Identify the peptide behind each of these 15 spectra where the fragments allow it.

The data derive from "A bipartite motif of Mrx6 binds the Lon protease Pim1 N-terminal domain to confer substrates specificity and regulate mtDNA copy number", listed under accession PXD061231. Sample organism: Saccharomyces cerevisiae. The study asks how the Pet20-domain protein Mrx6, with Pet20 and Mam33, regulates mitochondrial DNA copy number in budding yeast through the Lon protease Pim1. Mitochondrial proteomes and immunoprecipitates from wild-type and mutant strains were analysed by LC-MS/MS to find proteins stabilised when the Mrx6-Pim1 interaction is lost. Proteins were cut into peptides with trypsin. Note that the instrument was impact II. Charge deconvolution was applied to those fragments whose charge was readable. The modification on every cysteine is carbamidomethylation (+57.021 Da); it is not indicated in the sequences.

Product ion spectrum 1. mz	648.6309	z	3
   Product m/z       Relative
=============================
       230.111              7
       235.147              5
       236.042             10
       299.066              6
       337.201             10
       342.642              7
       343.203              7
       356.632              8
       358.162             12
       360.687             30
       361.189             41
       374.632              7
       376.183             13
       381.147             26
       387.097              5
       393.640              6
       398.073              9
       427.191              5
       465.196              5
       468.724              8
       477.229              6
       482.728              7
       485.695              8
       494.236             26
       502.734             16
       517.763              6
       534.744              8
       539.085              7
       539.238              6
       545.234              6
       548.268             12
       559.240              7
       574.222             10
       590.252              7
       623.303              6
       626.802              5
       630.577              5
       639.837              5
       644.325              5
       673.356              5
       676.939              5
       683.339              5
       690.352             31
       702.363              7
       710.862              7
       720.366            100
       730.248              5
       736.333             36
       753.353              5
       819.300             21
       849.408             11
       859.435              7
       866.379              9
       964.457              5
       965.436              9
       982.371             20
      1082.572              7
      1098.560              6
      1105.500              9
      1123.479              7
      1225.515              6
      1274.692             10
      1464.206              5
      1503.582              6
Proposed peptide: NEHIPVMNCEPGGSQFK (prob. 0.90)
Molecular formula: C82H126N24O27S2
Order not fixed by the main ion series: N1-H3, P5-V6, N8-C9, G12-K17
Fragment annotation: 623.303: y6; 720.366: y7; 360.687: y7 2+; 849.408: y8; 1123.479: y10; 381.147: b3; 494.236: b4; 690.352: b6; 702.363: y7-H2O; 539.238: b9-H2O 2+; 427.191: internal PGGSQ

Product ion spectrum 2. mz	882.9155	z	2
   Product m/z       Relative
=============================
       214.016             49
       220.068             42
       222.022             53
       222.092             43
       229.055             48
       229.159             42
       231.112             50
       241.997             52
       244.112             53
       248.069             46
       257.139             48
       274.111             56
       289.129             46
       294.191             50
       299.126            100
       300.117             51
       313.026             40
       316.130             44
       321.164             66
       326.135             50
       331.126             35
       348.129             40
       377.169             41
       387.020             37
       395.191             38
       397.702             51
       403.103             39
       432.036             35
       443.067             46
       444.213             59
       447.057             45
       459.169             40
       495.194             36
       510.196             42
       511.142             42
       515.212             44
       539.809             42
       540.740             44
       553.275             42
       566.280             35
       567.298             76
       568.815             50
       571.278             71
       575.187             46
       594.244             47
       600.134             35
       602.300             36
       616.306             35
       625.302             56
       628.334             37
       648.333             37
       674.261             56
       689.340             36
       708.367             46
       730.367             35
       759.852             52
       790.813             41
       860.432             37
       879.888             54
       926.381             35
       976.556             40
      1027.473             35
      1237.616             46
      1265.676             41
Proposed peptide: [Gln->pyro-Glu]-QWETLNEDKASWFK (prob. 0.60)
Fragment annotation: 567.298: y4; 1237.616: y10; 510.196: b4-H2O

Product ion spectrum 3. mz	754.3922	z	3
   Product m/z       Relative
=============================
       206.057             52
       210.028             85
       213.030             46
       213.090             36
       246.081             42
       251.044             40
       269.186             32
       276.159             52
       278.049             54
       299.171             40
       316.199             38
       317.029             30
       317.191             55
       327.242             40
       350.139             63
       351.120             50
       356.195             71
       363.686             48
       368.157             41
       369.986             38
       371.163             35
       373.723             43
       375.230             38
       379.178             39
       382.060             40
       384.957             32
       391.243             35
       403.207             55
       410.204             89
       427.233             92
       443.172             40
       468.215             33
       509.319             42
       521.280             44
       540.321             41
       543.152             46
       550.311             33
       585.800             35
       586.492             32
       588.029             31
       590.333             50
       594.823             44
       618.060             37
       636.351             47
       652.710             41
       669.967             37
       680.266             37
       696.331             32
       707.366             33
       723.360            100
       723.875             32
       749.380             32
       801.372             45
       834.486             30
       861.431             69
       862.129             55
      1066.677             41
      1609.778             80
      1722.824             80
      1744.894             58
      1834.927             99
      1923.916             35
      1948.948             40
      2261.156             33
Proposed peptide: LANQLLYFEQEIYGEKFR (prob. 0.90)
Molecular formula: C106H157N25O30
Order not fixed by the main ion series: L1-N3, L6-Y7, F8-Q10, E11-Y13, G14-R18
Fragment annotation: 636.351: y5; 521.280: y8 2+; 723.360: y11 2+; 861.431: y13 2+; 1834.927: y14; 299.171: b3; 427.233: b4; 540.321: b5; 410.204: b4-NH3; 350.139: internal YGE; 356.195: internal NQL

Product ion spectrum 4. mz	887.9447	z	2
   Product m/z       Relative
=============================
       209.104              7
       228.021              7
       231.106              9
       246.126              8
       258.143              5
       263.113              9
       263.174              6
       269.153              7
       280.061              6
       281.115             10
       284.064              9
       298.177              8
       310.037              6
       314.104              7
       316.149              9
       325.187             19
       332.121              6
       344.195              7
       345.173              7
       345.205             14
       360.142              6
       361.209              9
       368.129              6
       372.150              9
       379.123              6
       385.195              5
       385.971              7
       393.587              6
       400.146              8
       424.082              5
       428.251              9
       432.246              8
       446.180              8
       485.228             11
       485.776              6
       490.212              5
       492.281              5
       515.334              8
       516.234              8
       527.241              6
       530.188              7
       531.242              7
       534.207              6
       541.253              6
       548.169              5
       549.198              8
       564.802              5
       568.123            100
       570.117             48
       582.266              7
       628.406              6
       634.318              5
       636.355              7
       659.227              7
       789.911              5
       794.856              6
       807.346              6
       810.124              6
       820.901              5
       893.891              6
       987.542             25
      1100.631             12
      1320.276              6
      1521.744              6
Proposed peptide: DTSNEQLTEELLNLR (prob. 0.90)
Molecular formula: C73H123N21O30
Order not fixed by the main ion series: D1-Q6, T8-E10, L12-R15
Fragment annotation: 515.334: y4; 628.406: y5; 987.542: y8; 1100.631: y9; 400.146: b4-H2O

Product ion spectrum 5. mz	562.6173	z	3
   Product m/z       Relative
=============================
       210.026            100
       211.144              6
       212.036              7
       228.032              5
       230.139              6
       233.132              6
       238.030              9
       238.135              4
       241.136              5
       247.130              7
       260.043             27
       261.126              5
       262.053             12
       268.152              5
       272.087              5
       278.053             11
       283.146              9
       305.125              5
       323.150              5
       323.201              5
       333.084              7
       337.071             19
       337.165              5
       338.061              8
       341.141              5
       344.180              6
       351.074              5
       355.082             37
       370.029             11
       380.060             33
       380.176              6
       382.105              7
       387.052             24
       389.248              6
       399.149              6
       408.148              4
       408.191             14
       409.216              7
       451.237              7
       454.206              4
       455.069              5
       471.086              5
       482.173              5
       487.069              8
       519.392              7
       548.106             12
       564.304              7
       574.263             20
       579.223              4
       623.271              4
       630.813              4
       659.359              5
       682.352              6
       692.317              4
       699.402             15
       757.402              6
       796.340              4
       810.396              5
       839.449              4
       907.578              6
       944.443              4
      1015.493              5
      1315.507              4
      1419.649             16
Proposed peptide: SASTPNPSASSSLAPSPK (prob. 0.60)
Fragment annotation: 699.402: y7; 796.340: b9-NH3

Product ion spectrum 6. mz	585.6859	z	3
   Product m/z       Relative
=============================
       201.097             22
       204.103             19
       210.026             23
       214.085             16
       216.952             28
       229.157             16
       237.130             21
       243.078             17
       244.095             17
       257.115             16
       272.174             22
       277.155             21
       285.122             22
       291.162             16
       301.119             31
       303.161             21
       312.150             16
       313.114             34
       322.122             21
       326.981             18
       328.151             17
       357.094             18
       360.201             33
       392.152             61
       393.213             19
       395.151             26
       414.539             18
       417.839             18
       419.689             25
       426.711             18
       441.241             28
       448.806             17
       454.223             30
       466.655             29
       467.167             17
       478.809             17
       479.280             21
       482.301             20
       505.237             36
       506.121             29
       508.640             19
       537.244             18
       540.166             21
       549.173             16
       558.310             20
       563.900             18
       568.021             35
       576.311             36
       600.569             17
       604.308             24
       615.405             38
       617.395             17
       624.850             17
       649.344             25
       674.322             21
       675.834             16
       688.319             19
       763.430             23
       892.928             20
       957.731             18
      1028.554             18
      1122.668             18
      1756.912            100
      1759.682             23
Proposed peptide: YNNIVPVLNLELLLK (prob. 0.90)
Molecular formula: C83H139N19O22
Order not fixed by the main ion series: Y1-N3, P6-L10, E11-K15
Fragment annotation: 615.405: y5; 392.152: b3; 505.237: b4; 604.308: b5; 617.395: y11-NH3 2+; 576.311: a5

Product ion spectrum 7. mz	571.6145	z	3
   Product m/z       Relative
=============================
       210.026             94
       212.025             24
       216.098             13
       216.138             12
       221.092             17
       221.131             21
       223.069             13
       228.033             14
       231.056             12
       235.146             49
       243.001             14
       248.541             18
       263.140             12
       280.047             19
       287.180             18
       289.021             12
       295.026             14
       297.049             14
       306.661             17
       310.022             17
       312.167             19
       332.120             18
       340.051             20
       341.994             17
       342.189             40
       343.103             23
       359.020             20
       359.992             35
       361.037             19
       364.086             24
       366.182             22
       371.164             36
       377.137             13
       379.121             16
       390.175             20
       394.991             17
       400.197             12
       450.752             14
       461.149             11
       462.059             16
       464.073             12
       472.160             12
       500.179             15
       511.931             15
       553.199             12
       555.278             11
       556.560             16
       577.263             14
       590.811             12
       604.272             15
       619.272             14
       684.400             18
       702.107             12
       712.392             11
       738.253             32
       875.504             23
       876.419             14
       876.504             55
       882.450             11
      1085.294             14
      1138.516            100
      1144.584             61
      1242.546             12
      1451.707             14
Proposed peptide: KASSFTQSSFSNFFK (prob. 0.60)
Fragment annotation: 221.131: y3 2+; 876.419: y7

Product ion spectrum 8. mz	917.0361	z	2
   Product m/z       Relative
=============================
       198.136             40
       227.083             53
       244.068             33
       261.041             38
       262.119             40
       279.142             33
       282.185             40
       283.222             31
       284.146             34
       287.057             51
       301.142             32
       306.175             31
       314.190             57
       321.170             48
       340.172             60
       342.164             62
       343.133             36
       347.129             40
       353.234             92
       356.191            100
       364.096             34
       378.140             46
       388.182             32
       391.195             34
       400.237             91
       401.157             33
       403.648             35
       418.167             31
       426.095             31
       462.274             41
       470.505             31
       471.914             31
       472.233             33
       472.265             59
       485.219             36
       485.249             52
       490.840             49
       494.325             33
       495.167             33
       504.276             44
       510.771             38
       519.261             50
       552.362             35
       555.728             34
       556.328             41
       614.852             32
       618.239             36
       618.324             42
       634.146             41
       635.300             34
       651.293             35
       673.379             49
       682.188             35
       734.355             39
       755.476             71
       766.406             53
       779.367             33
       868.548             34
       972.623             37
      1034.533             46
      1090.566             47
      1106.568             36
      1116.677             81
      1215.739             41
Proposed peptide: LNAGVYVFTIPIVLASR (prob. 0.90)
Molecular formula: C87H141N21O22
Order not fixed by the main ion series: L1-G4, V5-Y6, F8-T9, P11-R17
Fragment annotation: 755.476: y7; 868.548: y8; 1116.677: y10; 1215.739: y11; 356.191: b4; 618.324: b6

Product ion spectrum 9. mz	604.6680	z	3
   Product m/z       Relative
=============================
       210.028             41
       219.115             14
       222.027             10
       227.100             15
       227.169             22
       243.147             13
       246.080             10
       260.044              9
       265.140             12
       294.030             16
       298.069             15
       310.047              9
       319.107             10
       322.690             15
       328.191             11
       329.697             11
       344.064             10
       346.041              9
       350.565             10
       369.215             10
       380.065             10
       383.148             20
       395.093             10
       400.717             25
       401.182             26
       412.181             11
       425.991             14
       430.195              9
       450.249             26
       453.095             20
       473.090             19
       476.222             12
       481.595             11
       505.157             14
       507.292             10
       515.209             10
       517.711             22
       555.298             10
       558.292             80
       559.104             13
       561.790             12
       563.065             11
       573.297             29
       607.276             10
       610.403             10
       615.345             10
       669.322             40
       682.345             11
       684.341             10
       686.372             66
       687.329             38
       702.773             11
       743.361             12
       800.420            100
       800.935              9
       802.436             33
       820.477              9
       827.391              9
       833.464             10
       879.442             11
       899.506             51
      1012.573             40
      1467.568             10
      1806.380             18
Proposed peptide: RETSVINVIIEPGEQK (prob. 0.90)
Molecular formula: C78H134N22O27
Order not fixed by the main ion series: R1-V5, P12-K16
Fragment annotation: 558.292: y5; 687.329: y6; 573.297: b5; 686.372: b6; 800.420: b7; 400.717: b7 2+; 899.506: b8; 450.249: b8 2+; 1012.573: b9; 669.322: y6-H2O; 227.100: internal EP; 412.181: internal PGEQ

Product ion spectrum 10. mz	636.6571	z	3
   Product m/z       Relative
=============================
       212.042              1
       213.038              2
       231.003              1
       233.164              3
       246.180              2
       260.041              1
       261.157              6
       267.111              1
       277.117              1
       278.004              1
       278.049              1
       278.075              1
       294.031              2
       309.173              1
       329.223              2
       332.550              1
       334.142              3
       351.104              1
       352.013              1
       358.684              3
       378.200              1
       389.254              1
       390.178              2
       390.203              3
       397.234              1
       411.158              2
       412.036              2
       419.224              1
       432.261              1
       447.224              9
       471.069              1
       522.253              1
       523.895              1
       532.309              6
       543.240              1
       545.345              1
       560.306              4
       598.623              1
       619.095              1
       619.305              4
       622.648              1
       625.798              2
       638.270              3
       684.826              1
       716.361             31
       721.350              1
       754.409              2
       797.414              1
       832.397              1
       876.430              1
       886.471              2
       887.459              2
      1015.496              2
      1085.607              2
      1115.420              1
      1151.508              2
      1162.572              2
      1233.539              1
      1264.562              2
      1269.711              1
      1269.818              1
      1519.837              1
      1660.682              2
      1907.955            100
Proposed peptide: [Acetyl]-SGSDRGDRLYDVLGVTR (prob. 0.90)
Molecular formula: C79H130N26O29
Order not fixed by the main ion series: S1-D4, R5-D11, G14-R17
Fragment annotation: 432.261: y4; 545.345: y5; 1519.837: y13; 1264.562: b11; 1907.955: p

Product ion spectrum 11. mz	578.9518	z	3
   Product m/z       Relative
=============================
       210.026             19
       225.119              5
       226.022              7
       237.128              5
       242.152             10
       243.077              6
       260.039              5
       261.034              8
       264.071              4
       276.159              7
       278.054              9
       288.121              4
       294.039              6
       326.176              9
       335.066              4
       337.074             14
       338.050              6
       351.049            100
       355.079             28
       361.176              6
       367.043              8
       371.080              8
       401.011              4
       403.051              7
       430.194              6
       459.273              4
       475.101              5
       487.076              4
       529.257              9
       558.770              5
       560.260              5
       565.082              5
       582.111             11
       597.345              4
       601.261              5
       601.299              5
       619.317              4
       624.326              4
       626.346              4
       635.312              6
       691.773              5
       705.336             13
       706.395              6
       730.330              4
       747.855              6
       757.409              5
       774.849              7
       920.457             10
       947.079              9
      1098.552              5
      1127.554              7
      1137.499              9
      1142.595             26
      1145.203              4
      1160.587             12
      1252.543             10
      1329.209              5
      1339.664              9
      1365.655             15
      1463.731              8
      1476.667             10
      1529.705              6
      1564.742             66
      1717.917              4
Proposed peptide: AVAQLNHCNSFQFAK (prob. 0.90)
Molecular formula: C76H115N23O22S
Order not fixed by the main ion series: A1-V2, H7-K15
Fragment annotation: 1252.543: y10; 1365.655: y11; 1564.742: y13; 242.152: b3; 597.345: b6; 1476.667: y12-NH3

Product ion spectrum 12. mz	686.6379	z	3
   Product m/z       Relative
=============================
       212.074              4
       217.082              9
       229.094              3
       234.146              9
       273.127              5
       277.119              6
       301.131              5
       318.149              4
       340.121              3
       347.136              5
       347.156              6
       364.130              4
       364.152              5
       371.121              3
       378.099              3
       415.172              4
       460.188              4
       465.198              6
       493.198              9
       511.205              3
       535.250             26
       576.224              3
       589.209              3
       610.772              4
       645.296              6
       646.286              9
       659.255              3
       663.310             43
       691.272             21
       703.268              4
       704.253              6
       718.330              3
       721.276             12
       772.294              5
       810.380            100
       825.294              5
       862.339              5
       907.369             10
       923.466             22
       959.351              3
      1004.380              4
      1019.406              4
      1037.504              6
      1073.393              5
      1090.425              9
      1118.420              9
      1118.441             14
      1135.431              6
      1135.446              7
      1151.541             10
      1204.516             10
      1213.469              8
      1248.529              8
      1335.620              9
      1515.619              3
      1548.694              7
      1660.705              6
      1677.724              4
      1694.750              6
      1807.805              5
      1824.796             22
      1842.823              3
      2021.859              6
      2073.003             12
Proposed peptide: DTFENNWNNLFQWDSK (prob. 0.99)
Molecular formula: C93H124N24O30
Order not fixed by the main ion series: D1-T2, W13-D14, S15-K16
Fragment annotation: 234.146: y2; 535.250: y4; 663.310: y5; 810.380: y6; 923.466: y7; 1037.504: y8; 1151.541: y9; 1694.750: y13; 217.082: b2; 364.152: b3; 493.198: b4; 721.276: b6; 907.369: b7; 1135.446: b9; 1248.529: b10; 1824.796: b14; 645.296: y5-H2O; 646.286: y5-NH3; 1548.694: y12-NH3; 1677.724: y13-NH3; 703.268: b6-H2O; 704.253: b6-NH3; 1004.380: b8-NH3; 1118.420: b9-NH3; 465.198: a4; 229.094: internal NN; 277.119: internal FE; 301.131: internal NW; 415.172: internal NNW

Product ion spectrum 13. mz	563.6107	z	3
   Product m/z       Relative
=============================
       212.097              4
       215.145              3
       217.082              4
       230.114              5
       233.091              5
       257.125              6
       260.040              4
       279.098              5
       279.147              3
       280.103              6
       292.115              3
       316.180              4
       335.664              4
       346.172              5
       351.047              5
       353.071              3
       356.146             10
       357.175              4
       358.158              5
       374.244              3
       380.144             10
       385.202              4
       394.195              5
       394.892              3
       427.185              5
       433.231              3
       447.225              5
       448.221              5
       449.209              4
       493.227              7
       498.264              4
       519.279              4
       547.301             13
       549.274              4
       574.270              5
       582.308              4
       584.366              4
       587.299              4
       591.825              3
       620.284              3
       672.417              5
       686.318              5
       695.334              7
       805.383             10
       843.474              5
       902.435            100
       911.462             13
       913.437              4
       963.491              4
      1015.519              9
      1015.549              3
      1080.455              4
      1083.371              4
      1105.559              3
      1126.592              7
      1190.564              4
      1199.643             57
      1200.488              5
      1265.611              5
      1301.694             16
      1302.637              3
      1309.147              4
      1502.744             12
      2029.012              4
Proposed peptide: GEISEYVPKDYFNK (prob. 0.90)
Molecular formula: C78H113N17O25
Order not fixed by the main ion series: G1-E2, Y6-V7, P8-K9, D10-K14
Fragment annotation: 686.318: y5; 911.462: y7; 587.299: y9 2+; 1302.637: y10; 695.334: y11 2+; 1502.744: y12; 447.225: y7-H2O 2+

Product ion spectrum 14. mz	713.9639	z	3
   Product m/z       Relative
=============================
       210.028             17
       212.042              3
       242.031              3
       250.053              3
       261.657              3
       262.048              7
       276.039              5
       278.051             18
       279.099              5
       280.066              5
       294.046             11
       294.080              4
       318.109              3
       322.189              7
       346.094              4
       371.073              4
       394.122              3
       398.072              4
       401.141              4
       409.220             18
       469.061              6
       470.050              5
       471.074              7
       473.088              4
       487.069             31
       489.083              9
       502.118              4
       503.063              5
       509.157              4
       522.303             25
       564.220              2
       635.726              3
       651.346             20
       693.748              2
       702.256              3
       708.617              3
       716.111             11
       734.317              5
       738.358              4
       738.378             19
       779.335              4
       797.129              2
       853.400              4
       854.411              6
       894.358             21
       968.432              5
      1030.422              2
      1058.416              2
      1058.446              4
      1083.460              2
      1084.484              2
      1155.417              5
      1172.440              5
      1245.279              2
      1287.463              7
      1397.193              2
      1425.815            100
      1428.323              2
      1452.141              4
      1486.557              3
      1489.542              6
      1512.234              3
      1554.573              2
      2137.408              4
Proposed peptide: DGNNKSYDYDDDSEISFR (prob. 0.99)
Molecular formula: C89H126N24O38
Order not fixed by the main ion series: D1-N4, K5-Y7, F17-R18
Fragment annotation: 322.189: y2; 409.220: y3; 522.303: y4; 261.657: y4 2+; 651.346: y5; 738.378: y6; 853.400: y7; 968.432: y8; 1083.460: y9; 401.141: b4; 779.335: b7; 894.358: b8; 1172.440: b10; 1287.463: b11; 1489.542: b13; 1155.417: b10-NH3; 635.726: b11-NH3 2+; 394.122: internal DYD

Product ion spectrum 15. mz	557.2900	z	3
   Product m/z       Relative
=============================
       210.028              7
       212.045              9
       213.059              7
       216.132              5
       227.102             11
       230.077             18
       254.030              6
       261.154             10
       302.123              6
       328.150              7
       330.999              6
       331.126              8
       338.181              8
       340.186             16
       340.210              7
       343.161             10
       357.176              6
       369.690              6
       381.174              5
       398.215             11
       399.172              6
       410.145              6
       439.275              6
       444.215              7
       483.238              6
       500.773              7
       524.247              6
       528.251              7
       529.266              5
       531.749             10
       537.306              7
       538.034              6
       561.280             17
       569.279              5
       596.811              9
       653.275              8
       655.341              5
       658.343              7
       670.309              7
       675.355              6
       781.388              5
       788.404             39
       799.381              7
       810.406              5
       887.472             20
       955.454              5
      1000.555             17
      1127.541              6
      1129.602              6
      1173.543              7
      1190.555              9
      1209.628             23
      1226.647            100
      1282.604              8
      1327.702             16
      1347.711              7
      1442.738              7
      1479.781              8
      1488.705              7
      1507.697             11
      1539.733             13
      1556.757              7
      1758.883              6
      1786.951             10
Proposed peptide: INDTPELVNLYHNK (prob. 0.99)
Molecular formula: C74H116N20O24
Order not fixed by the main ion series: N9-L10, N13-K14
Fragment annotation: 261.154: y2; 398.215: y3; 561.280: y4; 788.404: y6; 887.472: y7; 1000.555: y8; 500.773: y8 2+; 1129.602: y9; 1226.647: y10; 1327.702: y11; 1442.738: y12; 1556.757: y13; 343.161: b3; 444.215: b4; 670.309: b6; 1209.628: y10-NH3; 655.341: y11-H2O 2+; 1539.733: y13-NH3; 653.275: b6-NH3; 227.102: internal PE; 230.077: internal ND; 328.150: internal TPE; 331.126: internal NDT; 340.186: internal PEL